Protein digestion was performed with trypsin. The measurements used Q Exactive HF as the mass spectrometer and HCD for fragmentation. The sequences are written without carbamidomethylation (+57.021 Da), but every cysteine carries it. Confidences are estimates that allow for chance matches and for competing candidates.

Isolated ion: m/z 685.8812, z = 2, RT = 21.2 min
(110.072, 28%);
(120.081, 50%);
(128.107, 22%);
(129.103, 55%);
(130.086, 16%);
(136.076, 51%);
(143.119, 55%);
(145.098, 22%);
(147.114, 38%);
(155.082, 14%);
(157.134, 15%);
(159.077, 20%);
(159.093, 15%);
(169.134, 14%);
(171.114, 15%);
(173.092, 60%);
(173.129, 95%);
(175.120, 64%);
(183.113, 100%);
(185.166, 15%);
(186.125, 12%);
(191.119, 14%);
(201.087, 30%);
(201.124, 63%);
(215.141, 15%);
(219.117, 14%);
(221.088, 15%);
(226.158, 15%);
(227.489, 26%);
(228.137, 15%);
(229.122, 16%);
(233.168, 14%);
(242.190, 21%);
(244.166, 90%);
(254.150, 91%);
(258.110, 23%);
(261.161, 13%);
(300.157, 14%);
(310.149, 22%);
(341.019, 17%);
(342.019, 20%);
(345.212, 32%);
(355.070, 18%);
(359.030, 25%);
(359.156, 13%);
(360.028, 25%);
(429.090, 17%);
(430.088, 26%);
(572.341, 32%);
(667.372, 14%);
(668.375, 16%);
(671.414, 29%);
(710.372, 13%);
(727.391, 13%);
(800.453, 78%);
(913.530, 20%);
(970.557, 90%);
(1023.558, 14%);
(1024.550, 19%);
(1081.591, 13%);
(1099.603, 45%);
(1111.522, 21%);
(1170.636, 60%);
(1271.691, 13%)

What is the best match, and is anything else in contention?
{"VTAEGIEVNLTPK": "99%"}

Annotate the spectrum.
129.103 (y1-H2O); 130.086 (y1-NH3); 143.119 (internal-GI-CO); 145.098 (internal-TA-CO); 147.114 (y1); 155.082 (internal-TA-H2O); 171.114 (internal-GI); 173.092 (internal-TA); 173.129 (a2); 183.113 (b2-H2O); 201.087 (internal-AE); 201.124 (b2); 215.141 (internal-LT); 228.137 (internal-NL); 244.166 (y2); 254.150 (b3-H2O); 258.110 (internal-AEG); 300.157 (internal-EGI); 345.212 (y3); 359.156 (internal-TAEG); 572.341 (y5); 671.414 (y6); 800.453 (y7); 913.530 (y8); 970.557 (y9); 1081.591 (y10-H2O); 1099.603 (y10); 1170.636 (y11); 1271.691 (y12)

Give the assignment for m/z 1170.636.
Assignment for m/z 1170.636: y11, i.e. the last 11 residues (AEGIEVNLTPK), charge 1+.

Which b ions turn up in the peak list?
b2.

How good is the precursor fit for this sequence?
Theoretical m/z 685.8799; mass error +1.9 ppm.

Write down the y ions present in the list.
y1, y2, y3, y5, y6, y7, y8, y9, y10, y11 and y12.